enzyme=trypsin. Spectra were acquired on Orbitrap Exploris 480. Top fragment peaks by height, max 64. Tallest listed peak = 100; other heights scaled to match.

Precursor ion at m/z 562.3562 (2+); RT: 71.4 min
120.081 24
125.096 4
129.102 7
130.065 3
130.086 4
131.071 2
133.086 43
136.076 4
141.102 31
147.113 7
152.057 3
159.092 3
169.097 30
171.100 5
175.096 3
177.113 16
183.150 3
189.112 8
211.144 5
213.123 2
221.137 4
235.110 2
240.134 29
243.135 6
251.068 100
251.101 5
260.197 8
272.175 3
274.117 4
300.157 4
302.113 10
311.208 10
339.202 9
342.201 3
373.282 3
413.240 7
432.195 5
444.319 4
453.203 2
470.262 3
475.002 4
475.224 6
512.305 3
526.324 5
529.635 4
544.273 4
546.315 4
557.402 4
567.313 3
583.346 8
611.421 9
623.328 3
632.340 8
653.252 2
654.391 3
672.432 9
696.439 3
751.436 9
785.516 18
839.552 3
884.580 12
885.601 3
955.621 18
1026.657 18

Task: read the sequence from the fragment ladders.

The neutral mass of the precursor (m/z 562.3562, 2+) is 1122.698 Da.

y series, C-terminal end first, starting from the mass of water plus a proton (19.018):
y1 147.113: +128.095 = K
y2 260.197: +113.084 = L/I
y3 373.282: +113.085 = L/I
y4 444.319: +71.037 = A
y5 557.402: +113.083 = L/I
y6 672.432: +115.030 = D
y7 785.516: +113.084 = L/I
y8 884.580: +99.064 = V
y9 955.621: +71.041 = A
y10 1026.657: +71.036 = A
Final y -> MH+: 97.05 = P

b ladder, read from the N-terminal end, beginning with a proton (1.007):
b2 169.097: +168.090 = a mass that would fit A + P
b3 240.134: +71.037 = A
b4 339.202: +99.068 = V
b6 567.313: +228.111 = a mass that would fit D + L/I, or E + V, or M + P
b8 751.436: +184.123 = a mass that would fit A + L/I
The whole peptide (MH+ - H2O) lies 354.26 above the last b ion, matching a stretch of undetermined residues

Spectrum assigned to PAAVLDLAIIK (calc. 1122.701 Da). These steps cannot tell L from I.

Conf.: 99%
Ion assignments: 141.102 -> a2, 169.097 -> b2, 240.134 -> b3, 955.621 -> y9, 785.516 -> y7, 1026.657 -> y10, 884.580 -> y8, 311.208 -> a4, 672.432 -> y6, 751.436 -> b8, 339.202 -> b4, 260.197 -> y2, 129.102 -> y1-H2O, 147.113 -> y1, 413.240 -> int(LDLA), 130.086 -> y1-NH3, 557.402 -> y5, 444.319 -> y4, 300.157 -> int(DLA), 342.201 -> int(LDL), 373.282 -> y3, 567.313 -> b6